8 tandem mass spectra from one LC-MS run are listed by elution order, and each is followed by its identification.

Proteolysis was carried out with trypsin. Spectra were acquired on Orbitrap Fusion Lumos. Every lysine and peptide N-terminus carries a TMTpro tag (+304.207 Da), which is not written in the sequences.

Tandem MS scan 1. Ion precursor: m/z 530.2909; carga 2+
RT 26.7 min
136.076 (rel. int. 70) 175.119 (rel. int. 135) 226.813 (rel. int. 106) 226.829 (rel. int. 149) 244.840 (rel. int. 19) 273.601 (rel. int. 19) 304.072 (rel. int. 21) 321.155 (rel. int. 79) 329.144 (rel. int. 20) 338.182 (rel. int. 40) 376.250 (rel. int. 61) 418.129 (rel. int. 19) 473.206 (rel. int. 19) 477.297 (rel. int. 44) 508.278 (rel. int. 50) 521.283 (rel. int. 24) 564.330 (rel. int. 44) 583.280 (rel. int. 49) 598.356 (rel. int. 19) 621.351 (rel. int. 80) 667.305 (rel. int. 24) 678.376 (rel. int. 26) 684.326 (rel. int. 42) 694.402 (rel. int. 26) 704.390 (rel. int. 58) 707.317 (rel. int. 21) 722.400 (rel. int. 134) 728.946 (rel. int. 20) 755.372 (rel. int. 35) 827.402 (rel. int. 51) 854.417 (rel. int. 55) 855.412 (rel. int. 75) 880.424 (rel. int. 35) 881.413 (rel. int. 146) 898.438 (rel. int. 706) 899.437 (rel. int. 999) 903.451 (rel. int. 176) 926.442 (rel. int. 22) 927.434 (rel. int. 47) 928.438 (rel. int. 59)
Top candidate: ATSGTYR
Match confidence: 0.99
Calculated mass: 1058.5681 Da | Precursor mass error: -0.8 ppm
Fragment matches:
136.076 (rel. int. 70) [immonium Y] 175.119 (rel. int. 135) [y1] 226.813 (rel. int. 106) [unknown] 226.829 (rel. int. 149) [unknown] 244.840 (rel. int. 19) [unknown] 273.601 (rel. int. 19) [unknown] 304.072 (rel. int. 21) [unknown] 321.155 (rel. int. 79) [y2-17] 329.144 (rel. int. 20) [unknown] 338.182 (rel. int. 40) [y2] 376.250 (rel. int. 61) [b1] 418.129 (rel. int. 19) [unknown] 473.206 (rel. int. 19) [unknown] 477.297 (rel. int. 44) [b2] 508.278 (rel. int. 50) [unknown] 521.283 (rel. int. 24) [precursor-18^2] 564.330 (rel. int. 44) [b3] 583.280 (rel. int. 49) [y5] 598.356 (rel. int. 19) [unknown] 621.351 (rel. int. 80) [b4] 667.305 (rel. int. 24) [y6-17] 678.376 (rel. int. 26) [unknown] 684.326 (rel. int. 42) [y6] 694.402 (rel. int. 26) [a5] 704.390 (rel. int. 58) [b5-18] 707.317 (rel. int. 21) [unknown] 722.400 (rel. int. 134) [b5] 728.946 (rel. int. 20) [unknown] 755.372 (rel. int. 35) [unknown] 827.402 (rel. int. 51) [unknown] 854.417 (rel. int. 55) [unknown] 855.412 (rel. int. 75) [unknown] 880.424 (rel. int. 35) [unknown] 881.413 (rel. int. 146) [unknown] 898.438 (rel. int. 706) [unknown] 899.437 (rel. int. 999) [unknown] 903.451 (rel. int. 176) [unknown] 926.442 (rel. int. 22) [unknown] 927.434 (rel. int. 47) [unknown] 928.438 (rel. int. 59) [unknown]

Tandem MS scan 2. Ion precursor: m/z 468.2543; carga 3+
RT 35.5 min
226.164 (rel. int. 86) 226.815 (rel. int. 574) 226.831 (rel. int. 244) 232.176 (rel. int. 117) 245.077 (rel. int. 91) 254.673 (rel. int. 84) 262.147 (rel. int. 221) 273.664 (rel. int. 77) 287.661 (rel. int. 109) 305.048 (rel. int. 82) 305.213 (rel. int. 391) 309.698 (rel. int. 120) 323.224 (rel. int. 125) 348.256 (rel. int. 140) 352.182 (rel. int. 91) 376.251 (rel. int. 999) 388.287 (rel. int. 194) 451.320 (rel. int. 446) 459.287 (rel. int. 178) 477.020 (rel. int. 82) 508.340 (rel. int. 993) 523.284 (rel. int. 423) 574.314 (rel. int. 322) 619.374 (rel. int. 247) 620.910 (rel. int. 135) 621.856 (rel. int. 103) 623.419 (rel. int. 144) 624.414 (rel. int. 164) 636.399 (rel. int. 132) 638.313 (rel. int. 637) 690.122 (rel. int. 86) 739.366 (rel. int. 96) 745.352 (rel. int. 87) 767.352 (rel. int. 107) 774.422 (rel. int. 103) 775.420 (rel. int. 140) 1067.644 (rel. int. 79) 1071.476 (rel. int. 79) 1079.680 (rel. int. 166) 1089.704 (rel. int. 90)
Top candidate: AM[+15.9949]DEQGK
Match confidence: 0.99
Calculated mass: 1401.7419 Da | Precursor mass error: -0.6 ppm
Fragment matches:
226.164 (rel. int. 86) [y1^2] 226.815 (rel. int. 574) [unknown] 226.831 (rel. int. 244) [unknown] 232.176 (rel. int. 117) [unknown] 245.077 (rel. int. 91) [internal DE] 254.673 (rel. int. 84) [y2^2] 262.147 (rel. int. 221) [unknown] 273.664 (rel. int. 77) [unknown] 287.661 (rel. int. 109) [unknown] 305.048 (rel. int. 82) [unknown] 305.213 (rel. int. 391) [whole tag] 309.698 (rel. int. 120) [unknown] 323.224 (rel. int. 125) [unknown] 348.256 (rel. int. 140) [a1] 352.182 (rel. int. 91) [unknown] 376.251 (rel. int. 999) [b1] 388.287 (rel. int. 194) [unknown] 451.320 (rel. int. 446) [y1] 459.287 (rel. int. 178) [b2-64] 477.020 (rel. int. 82) [unknown] 508.340 (rel. int. 993) [y2] 523.284 (rel. int. 423) [b2] 574.314 (rel. int. 322) [b3-64] 619.374 (rel. int. 247) [y3-17] 620.910 (rel. int. 135) [unknown] 621.856 (rel. int. 103) [unknown] 623.419 (rel. int. 144) [unknown] 624.414 (rel. int. 164) [unknown] 636.399 (rel. int. 132) [y3] 638.313 (rel. int. 637) [b3] 690.122 (rel. int. 86) [unknown] 739.366 (rel. int. 96) [unknown] 745.352 (rel. int. 87) [unknown] 767.352 (rel. int. 107) [b4] 774.422 (rel. int. 103) [unknown] 775.420 (rel. int. 140) [unknown] 1067.644 (rel. int. 79) [unknown] 1071.476 (rel. int. 79) [unknown] 1079.680 (rel. int. 166) [unknown] 1089.704 (rel. int. 90) [unknown]

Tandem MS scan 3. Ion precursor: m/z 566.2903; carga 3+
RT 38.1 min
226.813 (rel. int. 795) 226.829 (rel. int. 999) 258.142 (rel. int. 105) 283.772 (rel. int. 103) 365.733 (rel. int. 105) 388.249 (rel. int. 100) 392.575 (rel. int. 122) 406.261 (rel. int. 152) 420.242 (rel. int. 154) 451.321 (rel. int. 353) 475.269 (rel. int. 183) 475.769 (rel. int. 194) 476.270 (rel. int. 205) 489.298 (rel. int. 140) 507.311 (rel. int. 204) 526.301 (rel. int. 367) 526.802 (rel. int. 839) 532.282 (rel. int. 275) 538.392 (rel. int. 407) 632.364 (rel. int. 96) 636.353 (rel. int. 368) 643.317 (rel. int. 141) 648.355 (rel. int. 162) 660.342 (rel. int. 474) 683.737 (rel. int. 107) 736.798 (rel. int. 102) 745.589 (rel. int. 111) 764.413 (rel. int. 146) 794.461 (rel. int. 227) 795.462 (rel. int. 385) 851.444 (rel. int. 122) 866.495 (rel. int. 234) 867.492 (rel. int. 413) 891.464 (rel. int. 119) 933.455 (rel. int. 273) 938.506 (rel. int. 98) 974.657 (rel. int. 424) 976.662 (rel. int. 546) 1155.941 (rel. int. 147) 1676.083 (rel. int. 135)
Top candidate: TTEQSWQQQTR
Match confidence: 0.99
Calculated mass: 1695.8501 Da | Precursor mass error: -0.6 ppm
Fragment matches:
226.813 (rel. int. 795) [unknown] 226.829 (rel. int. 999) [unknown] 258.142 (rel. int. 105) [unknown] 283.772 (rel. int. 103) [unknown] 365.733 (rel. int. 105) [unknown] 388.249 (rel. int. 100) [unknown] 392.575 (rel. int. 122) [unknown] 406.261 (rel. int. 152) [b1] 420.242 (rel. int. 154) [unknown] 451.321 (rel. int. 353) [unknown] 475.269 (rel. int. 183) [unknown] 475.769 (rel. int. 194) [unknown] 476.270 (rel. int. 205) [unknown] 489.298 (rel. int. 140) [b2-18] 507.311 (rel. int. 204) [b2] 526.301 (rel. int. 367) [unknown] 526.802 (rel. int. 839) [unknown] 532.282 (rel. int. 275) [y4] 538.392 (rel. int. 407) [unknown] 632.364 (rel. int. 96) [unknown] 636.353 (rel. int. 368) [b3] 643.317 (rel. int. 141) [y5-17] 648.355 (rel. int. 162) [unknown] 660.342 (rel. int. 474) [y5] 683.737 (rel. int. 107) [unknown] 736.798 (rel. int. 102) [unknown] 745.589 (rel. int. 111) [unknown] 764.413 (rel. int. 146) [b4] 794.461 (rel. int. 227) [unknown] 795.462 (rel. int. 385) [unknown] 851.444 (rel. int. 122) [b5] 866.495 (rel. int. 234) [unknown] 867.492 (rel. int. 413) [unknown] 891.464 (rel. int. 119) [unknown] 933.455 (rel. int. 273) [y7] 938.506 (rel. int. 98) [unknown] 974.657 (rel. int. 424) [unknown] 976.662 (rel. int. 546) [unknown] 1155.941 (rel. int. 147) [unknown] 1676.083 (rel. int. 135) [unknown]

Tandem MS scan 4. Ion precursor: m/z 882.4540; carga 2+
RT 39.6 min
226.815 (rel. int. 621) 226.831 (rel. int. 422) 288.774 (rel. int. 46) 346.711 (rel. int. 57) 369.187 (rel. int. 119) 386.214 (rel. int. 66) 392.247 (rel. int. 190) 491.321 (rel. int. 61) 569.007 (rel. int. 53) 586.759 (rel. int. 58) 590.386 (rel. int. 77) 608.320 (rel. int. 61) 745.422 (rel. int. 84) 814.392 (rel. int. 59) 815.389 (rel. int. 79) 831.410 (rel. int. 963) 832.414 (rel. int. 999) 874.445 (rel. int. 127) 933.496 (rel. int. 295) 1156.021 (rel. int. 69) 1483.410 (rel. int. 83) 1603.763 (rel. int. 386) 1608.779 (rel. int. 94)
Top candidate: SVVNNDPQGYPNR
Match confidence: 0.90
Calculated mass: 1762.8923 Da | Precursor mass error: +0.6 ppm
Fragment matches:
226.815 (rel. int. 621) [unknown] 226.831 (rel. int. 422) [unknown] 288.774 (rel. int. 46) [unknown] 346.711 (rel. int. 57) [unknown] 369.187 (rel. int. 119) [y3-17] 386.214 (rel. int. 66) [y3] 392.247 (rel. int. 190) [b1] 491.321 (rel. int. 61) [b2] 569.007 (rel. int. 53) [unknown] 586.759 (rel. int. 58) [unknown] 590.386 (rel. int. 77) [b3] 608.320 (rel. int. 61) [unknown] 745.422 (rel. int. 84) [unknown] 814.392 (rel. int. 59) [y7-17] 815.389 (rel. int. 79) [unknown] 831.410 (rel. int. 963) [y7] 832.414 (rel. int. 999) [y7 isotope] 874.445 (rel. int. 127) [unknown] 933.496 (rel. int. 295) [b6] 1156.021 (rel. int. 69) [unknown] 1483.410 (rel. int. 83) [unknown] 1603.763 (rel. int. 386) [unknown] 1608.779 (rel. int. 94) [unknown]

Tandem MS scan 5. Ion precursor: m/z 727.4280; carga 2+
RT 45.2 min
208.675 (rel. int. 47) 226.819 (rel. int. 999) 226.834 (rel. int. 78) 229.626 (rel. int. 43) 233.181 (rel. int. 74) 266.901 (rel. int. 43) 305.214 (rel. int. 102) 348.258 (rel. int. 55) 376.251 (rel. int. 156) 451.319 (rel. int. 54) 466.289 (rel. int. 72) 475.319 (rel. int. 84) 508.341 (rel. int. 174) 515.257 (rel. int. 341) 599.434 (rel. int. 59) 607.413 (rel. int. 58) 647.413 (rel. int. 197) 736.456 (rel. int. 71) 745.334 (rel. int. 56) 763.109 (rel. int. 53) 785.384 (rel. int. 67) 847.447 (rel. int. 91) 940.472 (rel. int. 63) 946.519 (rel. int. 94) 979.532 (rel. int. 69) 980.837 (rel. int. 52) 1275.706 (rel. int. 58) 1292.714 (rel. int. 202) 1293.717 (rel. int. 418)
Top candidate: AVNEEVGK
Match confidence: 0.99
Calculated mass: 1452.8433 Da | Precursor mass error: -1.3 ppm
Fragment matches:
208.675 (rel. int. 47) [unknown] 226.819 (rel. int. 999) [unknown] 226.834 (rel. int. 78) [unknown] 229.626 (rel. int. 43) [unknown] 233.181 (rel. int. 74) [unknown] 266.901 (rel. int. 43) [unknown] 305.214 (rel. int. 102) [whole tag] 348.258 (rel. int. 55) [a1] 376.251 (rel. int. 156) [b1] 451.319 (rel. int. 54) [y1] 466.289 (rel. int. 72) [unknown] 475.319 (rel. int. 84) [b2] 508.341 (rel. int. 174) [y2] 515.257 (rel. int. 341) [unknown] 599.434 (rel. int. 59) [unknown] 607.413 (rel. int. 58) [y3] 647.413 (rel. int. 197) [unknown] 736.456 (rel. int. 71) [y4] 745.334 (rel. int. 56) [unknown] 763.109 (rel. int. 53) [unknown] 785.384 (rel. int. 67) [unknown] 847.447 (rel. int. 91) [b5] 940.472 (rel. int. 63) [unknown] 946.519 (rel. int. 94) [b6] 979.532 (rel. int. 69) [y6] 980.837 (rel. int. 52) [unknown] 1275.706 (rel. int. 58) [unknown] 1292.714 (rel. int. 202) [unknown] 1293.717 (rel. int. 418) [unknown]

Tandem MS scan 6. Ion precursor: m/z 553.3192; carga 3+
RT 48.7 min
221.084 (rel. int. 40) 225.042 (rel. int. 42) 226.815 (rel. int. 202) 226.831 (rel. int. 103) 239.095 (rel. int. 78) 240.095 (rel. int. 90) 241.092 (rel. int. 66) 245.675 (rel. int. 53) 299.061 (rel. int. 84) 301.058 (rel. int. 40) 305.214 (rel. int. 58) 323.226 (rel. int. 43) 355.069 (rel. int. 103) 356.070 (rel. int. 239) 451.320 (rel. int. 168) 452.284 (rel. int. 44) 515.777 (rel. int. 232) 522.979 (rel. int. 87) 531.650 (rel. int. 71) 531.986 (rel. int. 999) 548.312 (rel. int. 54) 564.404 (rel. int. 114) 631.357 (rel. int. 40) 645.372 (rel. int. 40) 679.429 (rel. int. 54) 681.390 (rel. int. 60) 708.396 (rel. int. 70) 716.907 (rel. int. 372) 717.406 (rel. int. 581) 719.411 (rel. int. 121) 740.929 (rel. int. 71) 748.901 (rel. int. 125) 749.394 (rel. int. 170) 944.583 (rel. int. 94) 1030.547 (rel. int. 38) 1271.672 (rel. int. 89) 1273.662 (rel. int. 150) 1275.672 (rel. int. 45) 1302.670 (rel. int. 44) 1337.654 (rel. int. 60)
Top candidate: M[+15.9949]RIEEDLK
Match confidence: 0.90
Calculated mass: 1656.9366 Da | Precursor mass error: -0.5 ppm
Fragment matches:
221.084 (rel. int. 40) [unknown] 225.042 (rel. int. 42) [unknown] 226.815 (rel. int. 202) [unknown] 226.831 (rel. int. 103) [unknown] 239.095 (rel. int. 78) [unknown] 240.095 (rel. int. 90) [unknown] 241.092 (rel. int. 66) [unknown] 245.675 (rel. int. 53) [unknown] 299.061 (rel. int. 84) [unknown] 301.058 (rel. int. 40) [unknown] 305.214 (rel. int. 58) [whole tag] 323.226 (rel. int. 43) [unknown] 355.069 (rel. int. 103) [unknown] 356.070 (rel. int. 239) [unknown] 451.320 (rel. int. 168) [y1] 452.284 (rel. int. 44) [unknown] 515.777 (rel. int. 232) [unknown] 522.979 (rel. int. 87) [unknown] 531.650 (rel. int. 71) [unknown] 531.986 (rel. int. 999) [precursor-64^3] 548.312 (rel. int. 54) [unknown] 564.404 (rel. int. 114) [y2] 631.357 (rel. int. 40) [unknown] 645.372 (rel. int. 40) [unknown] 679.429 (rel. int. 54) [y3] 681.390 (rel. int. 60) [unknown] 708.396 (rel. int. 70) [unknown] 716.907 (rel. int. 372) [unknown] 717.406 (rel. int. 581) [unknown] 719.411 (rel. int. 121) [unknown] 740.929 (rel. int. 71) [unknown] 748.901 (rel. int. 125) [unknown] 749.394 (rel. int. 170) [unknown] 944.583 (rel. int. 94) [unknown] 1030.547 (rel. int. 38) [b6-64] 1271.672 (rel. int. 89) [unknown] 1273.662 (rel. int. 150) [unknown] 1275.672 (rel. int. 45) [unknown] 1302.670 (rel. int. 44) [unknown] 1337.654 (rel. int. 60) [unknown]

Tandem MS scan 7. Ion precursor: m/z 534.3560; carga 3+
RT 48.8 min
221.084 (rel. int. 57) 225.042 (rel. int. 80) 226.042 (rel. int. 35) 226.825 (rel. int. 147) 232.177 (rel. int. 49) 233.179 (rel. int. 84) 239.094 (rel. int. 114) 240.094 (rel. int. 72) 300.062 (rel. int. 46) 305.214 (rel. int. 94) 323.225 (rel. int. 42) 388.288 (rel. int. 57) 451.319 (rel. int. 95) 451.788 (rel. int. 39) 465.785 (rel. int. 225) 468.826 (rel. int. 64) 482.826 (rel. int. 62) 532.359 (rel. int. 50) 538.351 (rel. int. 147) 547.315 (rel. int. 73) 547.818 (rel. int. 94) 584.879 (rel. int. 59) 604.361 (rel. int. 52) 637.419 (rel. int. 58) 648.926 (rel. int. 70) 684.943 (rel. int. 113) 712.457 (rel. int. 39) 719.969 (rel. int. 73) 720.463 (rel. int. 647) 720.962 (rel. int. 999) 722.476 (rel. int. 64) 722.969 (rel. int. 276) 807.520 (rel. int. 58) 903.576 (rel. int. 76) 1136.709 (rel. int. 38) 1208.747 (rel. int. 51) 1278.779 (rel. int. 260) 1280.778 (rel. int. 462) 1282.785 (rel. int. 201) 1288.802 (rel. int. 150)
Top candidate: GKGLVSK
Match confidence: 0.90
Calculated mass: 1600.0494 Da | Precursor mass error: -2.0 ppm
Fragment matches:
221.084 (rel. int. 57) [unknown] 225.042 (rel. int. 80) [unknown] 226.042 (rel. int. 35) [unknown] 226.825 (rel. int. 147) [unknown] 232.177 (rel. int. 49) [unknown] 233.179 (rel. int. 84) [unknown] 239.094 (rel. int. 114) [unknown] 240.094 (rel. int. 72) [unknown] 300.062 (rel. int. 46) [unknown] 305.214 (rel. int. 94) [whole tag] 323.225 (rel. int. 42) [unknown] 388.288 (rel. int. 57) [unknown] 451.319 (rel. int. 95) [y1] 451.788 (rel. int. 39) [unknown] 465.785 (rel. int. 225) [unknown] 468.826 (rel. int. 64) [unknown] 482.826 (rel. int. 62) [b4^2] 532.359 (rel. int. 50) [b5^2] 538.351 (rel. int. 147) [y2] 547.315 (rel. int. 73) [unknown] 547.818 (rel. int. 94) [unknown] 584.879 (rel. int. 59) [unknown] 604.361 (rel. int. 52) [unknown] 637.419 (rel. int. 58) [y3] 648.926 (rel. int. 70) [unknown] 684.943 (rel. int. 113) [unknown] 712.457 (rel. int. 39) [unknown] 719.969 (rel. int. 73) [unknown] 720.463 (rel. int. 647) [unknown] 720.962 (rel. int. 999) [unknown] 722.476 (rel. int. 64) [unknown] 722.969 (rel. int. 276) [unknown] 807.520 (rel. int. 58) [y5] 903.576 (rel. int. 76) [unknown] 1136.709 (rel. int. 38) [unknown] 1208.747 (rel. int. 51) [unknown] 1278.779 (rel. int. 260) [unknown] 1280.778 (rel. int. 462) [unknown] 1282.785 (rel. int. 201) [unknown] 1288.802 (rel. int. 150) [unknown]

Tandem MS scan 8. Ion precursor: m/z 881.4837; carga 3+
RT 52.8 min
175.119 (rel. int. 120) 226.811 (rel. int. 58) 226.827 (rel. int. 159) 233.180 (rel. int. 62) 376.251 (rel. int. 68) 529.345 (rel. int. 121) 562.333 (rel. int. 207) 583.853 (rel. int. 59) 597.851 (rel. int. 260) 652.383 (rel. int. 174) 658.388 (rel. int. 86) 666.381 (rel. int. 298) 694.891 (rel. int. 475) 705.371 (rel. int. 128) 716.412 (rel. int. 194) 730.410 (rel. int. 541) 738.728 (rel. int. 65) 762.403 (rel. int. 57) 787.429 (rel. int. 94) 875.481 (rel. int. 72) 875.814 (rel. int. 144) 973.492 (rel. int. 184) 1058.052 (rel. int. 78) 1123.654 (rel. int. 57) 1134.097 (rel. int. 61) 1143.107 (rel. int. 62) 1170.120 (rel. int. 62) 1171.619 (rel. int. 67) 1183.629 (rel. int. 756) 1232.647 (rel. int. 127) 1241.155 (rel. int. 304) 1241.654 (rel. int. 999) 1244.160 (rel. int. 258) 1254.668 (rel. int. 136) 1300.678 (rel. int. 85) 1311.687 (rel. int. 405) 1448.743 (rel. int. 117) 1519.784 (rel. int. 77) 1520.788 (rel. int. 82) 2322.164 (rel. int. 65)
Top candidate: AGKEEAHGAPLGEEEVALAR
Match confidence: 0.99
Calculated mass: 2641.4321 Da | Precursor mass error: -1.1 ppm
Fragment matches:
175.119 (rel. int. 120) [y1] 226.811 (rel. int. 58) [unknown] 226.827 (rel. int. 159) [unknown] 233.180 (rel. int. 62) [unknown] 376.251 (rel. int. 68) [b1] 529.345 (rel. int. 121) [y5] 562.333 (rel. int. 207) [b5^2] 583.853 (rel. int. 59) [unknown] 597.851 (rel. int. 260) [b6^2] 652.383 (rel. int. 174) [unknown] 658.388 (rel. int. 86) [y6] 666.381 (rel. int. 298) [b7^2] 694.891 (rel. int. 475) [b8^2] 705.371 (rel. int. 128) [unknown] 716.412 (rel. int. 194) [unknown] 730.410 (rel. int. 541) [b9^2] 738.728 (rel. int. 65) [unknown] 762.403 (rel. int. 57) [unknown] 787.429 (rel. int. 94) [y7] 875.481 (rel. int. 72) [precursor-18^3] 875.814 (rel. int. 144) [precursor-17^3] 973.492 (rel. int. 184) [y9] 1058.052 (rel. int. 78) [unknown] 1123.654 (rel. int. 57) [b5] 1134.097 (rel. int. 61) [y19^2] 1143.107 (rel. int. 62) [unknown] 1170.120 (rel. int. 62) [unknown] 1171.619 (rel. int. 67) [unknown] 1183.629 (rel. int. 756) [y11] 1232.647 (rel. int. 127) [unknown] 1241.155 (rel. int. 304) [unknown] 1241.654 (rel. int. 999) [unknown] 1244.160 (rel. int. 258) [unknown] 1254.668 (rel. int. 136) [y12] 1300.678 (rel. int. 85) [unknown] 1311.687 (rel. int. 405) [y13] 1448.743 (rel. int. 117) [y14] 1519.784 (rel. int. 77) [y15] 1520.788 (rel. int. 82) [y15 isotope] 2322.164 (rel. int. 65) [unknown]